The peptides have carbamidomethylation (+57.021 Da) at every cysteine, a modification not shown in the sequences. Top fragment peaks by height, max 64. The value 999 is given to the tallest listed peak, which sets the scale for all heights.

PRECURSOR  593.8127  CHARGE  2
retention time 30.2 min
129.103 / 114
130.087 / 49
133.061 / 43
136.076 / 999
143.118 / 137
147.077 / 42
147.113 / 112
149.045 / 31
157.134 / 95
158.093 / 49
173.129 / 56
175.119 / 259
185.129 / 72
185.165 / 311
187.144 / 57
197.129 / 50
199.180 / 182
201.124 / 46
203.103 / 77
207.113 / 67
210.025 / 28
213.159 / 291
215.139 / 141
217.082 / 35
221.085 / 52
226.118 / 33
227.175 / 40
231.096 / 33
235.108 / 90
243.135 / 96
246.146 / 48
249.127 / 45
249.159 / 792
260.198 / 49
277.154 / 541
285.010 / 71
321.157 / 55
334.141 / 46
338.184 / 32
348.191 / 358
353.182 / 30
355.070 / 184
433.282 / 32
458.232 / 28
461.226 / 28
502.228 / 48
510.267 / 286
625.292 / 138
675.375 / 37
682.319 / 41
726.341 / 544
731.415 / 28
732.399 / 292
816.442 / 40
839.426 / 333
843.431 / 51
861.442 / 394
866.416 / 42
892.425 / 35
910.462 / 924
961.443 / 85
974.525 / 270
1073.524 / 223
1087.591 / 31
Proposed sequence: IYAITDTAYR
ID confidence: 0.99
Modifications: none | Chemical formula: C54H83N13O17 | Monoisotopic mass: 1185.6030 Da | Error: +6.6 ppm | Intensity explained: 62% | Backbone bonds with an ion: 8 of 9 | Organism: Homo sapiens | Precursor neutral mass: 1185.611 Da | Peptide ends: one end was not made by the enzyme | Order not fixed by the main ion series: T7-A8
What each peak is:
immonium Y	136.08
AI-CO internal	157.13
y1-NH3	158.09
y1	175.12
AI internal	185.13
IT-CO internal	187.14
IT-H2O internal	197.13
YA-CO internal	207.11
IT internal	215.14
TD internal	217.08
YA internal	235.11
a2	249.16
b2	277.15
y2-NH3	321.16
y2	338.18
b3	348.19
y4	510.27
y5	625.29
y6	726.34
y7	839.43
y8	910.46
y9	1073.52

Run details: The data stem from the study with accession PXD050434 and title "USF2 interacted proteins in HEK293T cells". The sample under study is from Homo sapiens. Experimental condition: strain: HEK293T; material: cells; genotype: overexpression of GFP-USF2; treatment: GFP-Trap pull-down (bait GFP-USF2); extract: GFP-Trap eluate. Digest: trypsin. Which instrument and fragmentation? Orbitrap Exploris 240 and HCD.